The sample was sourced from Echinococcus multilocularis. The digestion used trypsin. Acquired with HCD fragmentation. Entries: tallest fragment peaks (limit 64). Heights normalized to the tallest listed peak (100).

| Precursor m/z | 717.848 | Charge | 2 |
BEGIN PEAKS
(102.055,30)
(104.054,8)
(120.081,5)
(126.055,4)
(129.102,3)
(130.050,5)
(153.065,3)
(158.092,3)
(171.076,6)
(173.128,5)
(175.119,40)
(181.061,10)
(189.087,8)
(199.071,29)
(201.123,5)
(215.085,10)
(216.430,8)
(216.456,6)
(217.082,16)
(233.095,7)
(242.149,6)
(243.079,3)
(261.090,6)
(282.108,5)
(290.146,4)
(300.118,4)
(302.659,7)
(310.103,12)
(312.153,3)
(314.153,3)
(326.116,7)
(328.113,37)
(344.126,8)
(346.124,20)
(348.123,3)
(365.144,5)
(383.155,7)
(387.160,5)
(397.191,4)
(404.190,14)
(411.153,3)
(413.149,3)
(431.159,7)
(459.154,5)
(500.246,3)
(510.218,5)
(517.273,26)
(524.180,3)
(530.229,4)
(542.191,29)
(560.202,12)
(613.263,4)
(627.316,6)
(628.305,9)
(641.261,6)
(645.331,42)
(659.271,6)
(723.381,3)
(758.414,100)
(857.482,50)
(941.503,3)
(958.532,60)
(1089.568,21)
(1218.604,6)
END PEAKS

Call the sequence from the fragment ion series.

The precursor at m/z 717.848, charge 2+, has a neutral mass of 1433.681 Da.

In the y series, reading runs from the C-terminus and begins at water plus a proton (19.018):
y1 175.119: +156.101 = R
y2 290.146: +115.027 = D
y3 404.190: +114.044 = N
y4 517.273: +113.083 = L/I
y5 645.331: +128.058 = Q
y6 758.414: +113.083 = L/I
y7 857.482: +99.068 = V
y8 958.532: +101.050 = T
y9 1089.568: +131.036 = M
y10 1218.604: +129.036 = E
Spacing between the final y ion and MH+: 216.08 = perhaps D + T, or E + S (order unknown)

The b ions, taken from the N-terminus, build up from a proton (1.007):
b2 217.082: +216.075 = perhaps D + T, or E + S (order unknown)
b3 346.124: +129.042 = E

Reading, N- to C-terminus: [216.075]EMTVLQLNDR (unresolved stretches are given as masses). Any L could be I.

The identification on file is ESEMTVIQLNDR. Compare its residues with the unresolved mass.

216.075 = ES (calculated 216.075)
Whole peptide: calculated 1433.682 Da, measured 1433.681.

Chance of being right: 0.99
Marked peaks: 758.41 = y6 | 958.53 = y8 | 857.48 = y7 | 645.33 = y5 | 175.12 = y1 | 328.11 = b3-H2O | 102.06 = a1 | 199.07 = b2-H2O | 517.27 = y4 | 1089.57 = y9 | 346.12 = b3 | 217.08 = b2 | 404.19 = y3 | 560.20 = b5-H2O | 215.09 = int(MT-H2O) | 628.31 = y5-NH3 | 189.09 = a2 | 104.05 = M immonium | 233.10 = int(MT) | 242.15 = int(IQ) | 261.09 = int(EM) | 1218.60 = y10 | 659.27 = b6-H2O | 627.32 = y5-H2O | 173.13 = int(TV-CO) | 201.12 = int(TV) | 459.15 = b4-H2O | 387.16 = y3-NH3 | 290.15 = y2 | 348.12 = int(SEM) | 158.09 = y1-NH3 | 243.08 = int(EM-H2O) | 941.50 = y8-NH3 | 500.25 = y4-NH3